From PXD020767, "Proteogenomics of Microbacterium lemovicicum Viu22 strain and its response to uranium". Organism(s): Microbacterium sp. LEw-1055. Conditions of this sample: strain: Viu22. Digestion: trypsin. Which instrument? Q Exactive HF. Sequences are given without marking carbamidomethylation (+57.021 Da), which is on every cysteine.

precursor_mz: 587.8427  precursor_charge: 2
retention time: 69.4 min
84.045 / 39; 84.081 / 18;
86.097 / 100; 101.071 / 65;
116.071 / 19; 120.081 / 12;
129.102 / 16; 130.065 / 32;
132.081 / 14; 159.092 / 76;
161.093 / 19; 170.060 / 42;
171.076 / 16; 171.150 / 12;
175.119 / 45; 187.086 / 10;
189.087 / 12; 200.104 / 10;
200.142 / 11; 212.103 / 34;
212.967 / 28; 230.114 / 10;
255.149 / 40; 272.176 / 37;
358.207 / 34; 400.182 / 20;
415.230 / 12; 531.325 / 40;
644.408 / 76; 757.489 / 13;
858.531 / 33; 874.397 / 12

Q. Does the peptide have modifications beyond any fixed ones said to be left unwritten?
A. No, none.

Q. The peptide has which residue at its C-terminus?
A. Arginine [R].

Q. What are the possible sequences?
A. STQTILSGVIR 99%

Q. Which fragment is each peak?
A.
* 86.097 = Imm-L/I
* 644.408 = y6
* 101.071 = Imm-Q
* 175.119 = y1
* 531.325 = y5
* 84.045 = Imm-Q-NH3
* 858.531 = y8
* 400.182 = b4-H2O
* 161.093 = a2
* 171.076 = b2-H2O
* 757.489 = y7
* 189.087 = b2

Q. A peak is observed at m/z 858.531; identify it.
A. m/z 858.531 is identified as y8, representing the last 8 residues (TILSGVIR), charge 1+.